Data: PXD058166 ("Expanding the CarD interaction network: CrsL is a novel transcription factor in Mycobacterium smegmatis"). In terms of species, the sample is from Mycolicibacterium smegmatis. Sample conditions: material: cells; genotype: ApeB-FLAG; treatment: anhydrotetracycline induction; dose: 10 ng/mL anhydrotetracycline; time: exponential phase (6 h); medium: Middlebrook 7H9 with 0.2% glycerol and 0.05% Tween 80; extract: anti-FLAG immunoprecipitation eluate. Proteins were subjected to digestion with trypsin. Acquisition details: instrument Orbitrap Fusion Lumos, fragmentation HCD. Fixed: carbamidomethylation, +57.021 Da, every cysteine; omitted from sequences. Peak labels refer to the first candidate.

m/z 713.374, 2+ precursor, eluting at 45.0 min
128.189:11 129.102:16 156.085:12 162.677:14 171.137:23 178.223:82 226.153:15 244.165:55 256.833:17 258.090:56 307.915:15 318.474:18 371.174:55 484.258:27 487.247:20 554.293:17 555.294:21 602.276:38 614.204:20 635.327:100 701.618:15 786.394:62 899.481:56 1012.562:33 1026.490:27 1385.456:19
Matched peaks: y2 +PK at 244.165 | y4 +QD at 487.247 | y5 +D at 602.276 | y7 +AI at 786.394 | y8 +I at 899.481 | y9 +L at 1012.562 | y11^2+ +PC at 635.327 | a2 at 129.102 | a3 at 226.153 | internal PC at 258.090 | internal PCL at 371.174 | internal PCLI at 484.258 | internal PCLIA at 555.294
ID: GVPCLIAIDQDPK
Assignment confidence: almost certain, 99%
Share of listed intensity explained: 66%; Cleavages seen: 7 of 12; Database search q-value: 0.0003; Residues the ladder does not order: G1-V2, P3-C4, A7-I8, Q10-D11, P12-K13